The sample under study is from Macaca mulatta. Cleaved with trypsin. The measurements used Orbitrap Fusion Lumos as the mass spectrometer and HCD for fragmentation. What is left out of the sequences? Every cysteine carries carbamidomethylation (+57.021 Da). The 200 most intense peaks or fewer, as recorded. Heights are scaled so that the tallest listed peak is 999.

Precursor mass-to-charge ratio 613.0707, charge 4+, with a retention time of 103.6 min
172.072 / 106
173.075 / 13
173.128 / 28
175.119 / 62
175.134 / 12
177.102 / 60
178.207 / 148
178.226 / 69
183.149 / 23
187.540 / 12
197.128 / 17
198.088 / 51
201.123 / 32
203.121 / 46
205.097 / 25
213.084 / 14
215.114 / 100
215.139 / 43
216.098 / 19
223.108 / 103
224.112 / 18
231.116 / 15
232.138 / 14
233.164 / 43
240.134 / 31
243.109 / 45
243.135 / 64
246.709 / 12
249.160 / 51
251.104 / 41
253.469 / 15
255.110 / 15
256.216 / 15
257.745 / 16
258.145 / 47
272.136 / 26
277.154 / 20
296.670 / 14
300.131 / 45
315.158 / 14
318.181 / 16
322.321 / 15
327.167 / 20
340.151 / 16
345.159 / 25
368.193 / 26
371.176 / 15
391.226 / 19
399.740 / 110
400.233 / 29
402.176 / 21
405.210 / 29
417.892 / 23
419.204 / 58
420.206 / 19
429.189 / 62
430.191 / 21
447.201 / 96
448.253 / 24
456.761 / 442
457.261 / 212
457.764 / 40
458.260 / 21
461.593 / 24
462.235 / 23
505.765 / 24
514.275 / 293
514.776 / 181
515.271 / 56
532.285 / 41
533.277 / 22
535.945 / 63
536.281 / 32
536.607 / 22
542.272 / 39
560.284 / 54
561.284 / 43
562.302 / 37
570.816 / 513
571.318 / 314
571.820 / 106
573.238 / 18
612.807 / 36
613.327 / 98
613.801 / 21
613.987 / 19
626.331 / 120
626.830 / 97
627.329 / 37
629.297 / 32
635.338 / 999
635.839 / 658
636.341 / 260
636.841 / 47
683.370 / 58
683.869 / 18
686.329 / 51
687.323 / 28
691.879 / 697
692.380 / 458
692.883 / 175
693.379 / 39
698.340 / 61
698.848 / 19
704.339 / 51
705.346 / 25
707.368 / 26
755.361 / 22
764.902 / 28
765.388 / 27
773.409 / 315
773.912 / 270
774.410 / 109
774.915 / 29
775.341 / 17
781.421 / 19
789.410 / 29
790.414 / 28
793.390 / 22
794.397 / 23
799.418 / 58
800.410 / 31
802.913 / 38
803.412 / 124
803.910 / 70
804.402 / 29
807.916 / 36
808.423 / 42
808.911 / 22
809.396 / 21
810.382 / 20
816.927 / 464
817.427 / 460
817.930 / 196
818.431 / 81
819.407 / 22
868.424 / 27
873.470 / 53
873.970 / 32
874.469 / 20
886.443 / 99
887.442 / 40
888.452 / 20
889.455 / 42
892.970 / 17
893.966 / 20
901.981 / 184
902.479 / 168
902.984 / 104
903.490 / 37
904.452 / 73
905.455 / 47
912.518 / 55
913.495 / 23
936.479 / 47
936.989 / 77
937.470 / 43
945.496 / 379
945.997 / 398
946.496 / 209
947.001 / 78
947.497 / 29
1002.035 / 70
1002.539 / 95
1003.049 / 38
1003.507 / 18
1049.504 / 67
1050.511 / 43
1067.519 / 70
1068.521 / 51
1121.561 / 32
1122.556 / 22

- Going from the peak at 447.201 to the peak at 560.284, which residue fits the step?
  The gap comes to 113.083. The residue that fits is leucine or isoleucine (L/I), residue mass 113.084.

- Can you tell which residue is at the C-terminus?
  R = arginine.

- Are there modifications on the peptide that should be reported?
  None to report.

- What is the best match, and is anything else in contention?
  GGGAGFISGLSYLELDNPAGNKRR
P(correct): 99%

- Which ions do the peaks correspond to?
  y1 175.119; y7²⁺ 399.740; y8 912.518; y8²⁺ 456.761; y9²⁺ 514.275; y10²⁺ 570.816; y11²⁺ 635.338; y12²⁺ 691.879; y12³⁺ 461.593; y13²⁺ 773.409; y14²⁺ 816.927; y15²⁺ 873.470; y16²⁺ 901.981; y17²⁺ 945.496; y18²⁺ 1002.035; b3 172.072; b4 243.109; b5 300.131; b6 447.201; b7 560.284; b9 704.339; b11 904.452; b12 1067.519; y7-NH3²⁺ 391.226; y9-NH3²⁺ 505.765; y10-NH3²⁺ 562.302; y11-H2O²⁺ 626.331; y12-NH3²⁺ 683.370; y13-NH3²⁺ 764.902; y14-H2O²⁺ 807.916; y14-NH3²⁺ 808.423; y16-H2O²⁺ 892.970; y17-NH3²⁺ 936.989; b6-H2O 429.189; b7-H2O 542.272; b9-H2O 686.329; b10-H2O 799.418; b11-H2O 886.443; b12-H2O 1049.504; a4 215.114; a5 272.136; a6 419.204; a7 532.285; internal-IS-CO 173.128; internal-GF-CO 177.102; internal-IS 201.123; internal-GF 205.097; internal-LE-CO 215.139; internal-SY-CO 223.108; internal-ISG-H2O 240.134; internal-LE 243.135; internal-YL-CO 249.160; internal-SY 251.104; internal-ISG 258.145; internal-YL 277.154; internal-GFI 318.181; b3+i 173.075; internal-SY-CO+i 224.112; a6+i 420.206; b6-H2O+i 430.191; y8²⁺+i 457.261; y8²⁺+2i 457.764; y9²⁺+i 514.776; y10²⁺+i 571.318; y10²⁺+2i 571.820; y11-H2O²⁺+i 626.830; y11-H2O²⁺+2i 627.329; y11²⁺+i 635.839; y11²⁺+2i 636.341; y11²⁺+3i 636.841; y12-NH3²⁺+i 683.869; y12²⁺+i 692.380; y12²⁺+2i 692.883; y12²⁺+3i 693.379; b9+i 705.346; y13²⁺+i 773.912; y13²⁺+2i 774.410; y13²⁺+3i 774.915; y14²⁺+i 817.427; y14²⁺+2i 817.930; y14²⁺+3i 818.431; y15²⁺+i 873.970; y15²⁺+2i 874.469; b11-H2O+i 887.442; b11-H2O+2i 888.452; y16²⁺+i 902.479; y16²⁺+2i 902.984; y16²⁺+3i 903.490; b11+i 905.455; y17²⁺+i 945.997; y17²⁺+2i 946.496; y17²⁺+3i 947.001; y18²⁺+i 1002.539; y18²⁺+2i 1003.049; b12-H2O+i 1050.511; b12+i 1068.521

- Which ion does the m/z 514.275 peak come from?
  The peak at m/z 514.275 is the ion y9²⁺, which here means the last 9 residues (DNPAGNKRR), charge 2+.